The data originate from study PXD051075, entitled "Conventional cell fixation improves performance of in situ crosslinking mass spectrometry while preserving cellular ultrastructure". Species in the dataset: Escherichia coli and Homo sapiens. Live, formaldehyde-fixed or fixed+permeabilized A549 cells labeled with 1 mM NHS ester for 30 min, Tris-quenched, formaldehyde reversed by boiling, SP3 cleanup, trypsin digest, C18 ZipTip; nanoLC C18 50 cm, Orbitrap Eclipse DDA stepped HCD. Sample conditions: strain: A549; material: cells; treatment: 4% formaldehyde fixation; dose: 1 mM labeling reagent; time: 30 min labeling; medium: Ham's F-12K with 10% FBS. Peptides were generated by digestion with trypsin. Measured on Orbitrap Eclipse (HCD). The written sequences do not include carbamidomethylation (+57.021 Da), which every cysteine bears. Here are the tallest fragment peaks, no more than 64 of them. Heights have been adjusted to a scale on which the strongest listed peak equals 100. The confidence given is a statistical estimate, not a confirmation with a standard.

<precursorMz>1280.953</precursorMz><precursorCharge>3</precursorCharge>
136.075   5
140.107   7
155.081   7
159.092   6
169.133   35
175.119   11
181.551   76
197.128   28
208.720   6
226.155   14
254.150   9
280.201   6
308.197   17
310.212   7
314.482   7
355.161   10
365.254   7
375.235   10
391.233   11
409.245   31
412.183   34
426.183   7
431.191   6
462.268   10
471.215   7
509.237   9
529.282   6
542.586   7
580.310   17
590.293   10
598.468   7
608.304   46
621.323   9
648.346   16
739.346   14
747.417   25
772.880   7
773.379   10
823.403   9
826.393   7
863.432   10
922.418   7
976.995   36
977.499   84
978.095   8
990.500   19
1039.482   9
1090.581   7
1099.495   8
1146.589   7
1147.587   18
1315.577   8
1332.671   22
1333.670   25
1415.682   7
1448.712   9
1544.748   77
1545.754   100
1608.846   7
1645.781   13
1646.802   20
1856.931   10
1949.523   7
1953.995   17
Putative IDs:
1. SN[Ammonia-loss]GLGPVMSGNTAYPVISCPPLTPDWGVQDVWSSLR | 35%
Assignments: y(13) M+1 = 1545.754; y(17)^2 M+1 = 977.499; y(13) = 1544.748; b(7) = 608.304; y(17)^2 = 976.995; b(5) = 412.183; internal PPLT = 409.245; y(11) M+1 = 1333.670; y(6) = 747.417; y(11) = 1332.671; y(8) = 990.500; internal PPL = 308.197; a(7) = 580.310; y(5) = 648.346; b(8) = 739.346; y(1) = 175.119; b(7)-H2O = 590.293; y(13)^2 M+1 = 773.379; y(4) = 462.268; y(3) = 375.235; b(4) = 355.161; y(14)^2 = 823.403; b(6) = 509.237; internal PPLTPD = 621.323; internal GPV = 254.150; y(10) = 1146.589; internal PVI = 310.212; y(13)^2 = 772.880; imm. W = 159.092; imm. Y = 136.075